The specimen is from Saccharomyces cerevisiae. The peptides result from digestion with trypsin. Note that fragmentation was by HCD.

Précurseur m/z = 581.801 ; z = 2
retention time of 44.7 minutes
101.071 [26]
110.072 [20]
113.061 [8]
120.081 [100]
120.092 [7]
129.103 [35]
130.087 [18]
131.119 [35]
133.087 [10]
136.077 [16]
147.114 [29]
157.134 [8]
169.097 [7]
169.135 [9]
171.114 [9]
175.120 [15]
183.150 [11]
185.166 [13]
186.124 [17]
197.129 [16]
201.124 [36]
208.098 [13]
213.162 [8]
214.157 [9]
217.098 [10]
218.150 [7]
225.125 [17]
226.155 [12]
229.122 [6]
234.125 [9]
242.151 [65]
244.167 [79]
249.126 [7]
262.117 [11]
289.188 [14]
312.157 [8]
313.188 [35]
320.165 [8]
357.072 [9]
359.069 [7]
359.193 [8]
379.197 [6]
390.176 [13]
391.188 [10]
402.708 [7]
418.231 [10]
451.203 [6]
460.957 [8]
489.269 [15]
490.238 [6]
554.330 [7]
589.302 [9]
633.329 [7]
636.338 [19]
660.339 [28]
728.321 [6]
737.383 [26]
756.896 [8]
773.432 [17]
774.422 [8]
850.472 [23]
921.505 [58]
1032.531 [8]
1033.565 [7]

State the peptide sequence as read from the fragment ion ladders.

Converting the precursor at m/z 581.801 (2+) to neutral mass gives 1161.587 Da.

y fragments, read from the C-terminus, starting with one water and one proton (19.018):
y1 147.114: +128.096 = K
y2 244.167: +97.053 = P
y3 359.193: +115.026 = D
y4 490.238: +131.045 = M
y5 589.302: +99.064 = V
y6 660.339: +71.037 = A
y7 773.432: +113.093 = L/I
Last y -> MH+ (whole peptide): 389.16 = a gap (residues unknown)

Starting from a proton (1.007), the b series reads from the N-terminus:
b2 262.117: +261.110 = a gap, perhaps F + N
b3 390.176: +128.059 = Q

That gives [261.110 Da]QLAVMDPK; these steps do not settle the rest. L = Leu or Ile.

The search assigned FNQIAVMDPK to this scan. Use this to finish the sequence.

261.110 = FN (calculated 261.111)
The peptide's calculated mass is 1161.585 Da.

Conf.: 99%
Fragment assignments: F immonium (120.081); y_2+ (244.167); internal-QIA (313.188); y_1-H2O+ (129.103); y_1+ (147.114); y_6+ (660.339); Q immonium (101.071); y_1-NH3+ (130.087); y_7+ (773.432); b_3+ (390.176); y_2-H2O+ (226.155); b_2+ (262.117); y_5+ (589.302); a_2+ (234.125); y_3+ (359.193); y_4+ (490.238)